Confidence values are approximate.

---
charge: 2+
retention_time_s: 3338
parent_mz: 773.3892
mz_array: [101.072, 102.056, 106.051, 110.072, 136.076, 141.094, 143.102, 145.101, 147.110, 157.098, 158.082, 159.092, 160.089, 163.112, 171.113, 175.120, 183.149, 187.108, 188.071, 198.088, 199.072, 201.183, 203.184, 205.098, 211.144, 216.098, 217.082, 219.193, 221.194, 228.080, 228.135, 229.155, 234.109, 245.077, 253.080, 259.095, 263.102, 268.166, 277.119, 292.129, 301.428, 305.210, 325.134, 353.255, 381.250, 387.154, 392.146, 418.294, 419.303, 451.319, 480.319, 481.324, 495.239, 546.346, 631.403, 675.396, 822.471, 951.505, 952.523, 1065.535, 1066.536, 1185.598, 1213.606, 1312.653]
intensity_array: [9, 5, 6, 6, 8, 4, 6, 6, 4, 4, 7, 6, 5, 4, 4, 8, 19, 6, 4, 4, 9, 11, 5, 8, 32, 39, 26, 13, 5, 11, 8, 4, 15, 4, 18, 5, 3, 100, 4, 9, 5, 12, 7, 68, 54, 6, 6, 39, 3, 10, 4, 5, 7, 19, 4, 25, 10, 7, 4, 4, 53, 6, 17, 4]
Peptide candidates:
#1 [+304.2054]-IQEFEDFVQS | 99%
Mods: an iTRAQ 8-plex tag on the N-terminus
Molecular formula: C63[13C]7H104N15[15N]O23
Calculated monoisotopic mass: 1544.7665 Da
Explained intensity: 35%
Backbone bonds with an ion: 9 of 9
Protein match: Elongation factor 1-beta (C7M84_016369, A0A3R7Q0U5)
Organism: Penaeus vannamei
Specificity: one end was not made by the enzyme
Assigned peaks: 1066.536 is b6; 216.098 is y2-H2O; 418.294 is b1; 217.082 is y2-NH3; 675.396 is b3; 546.346 is b2; 1213.606 is b7; 234.109 is y2; 305.210 is intact tag; 822.471 is b4; 101.072 is imm Q; 951.505 is b5; 392.146 is FED internal; 106.051 is y1; 102.056 is imm E; 1312.653 is b8

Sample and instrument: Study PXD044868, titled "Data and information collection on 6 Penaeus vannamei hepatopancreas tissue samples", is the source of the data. The sample material stems from Penaeus vannamei. Digestion enzyme: trypsin. Tandem mass spectra were obtained on Q Exactive HF.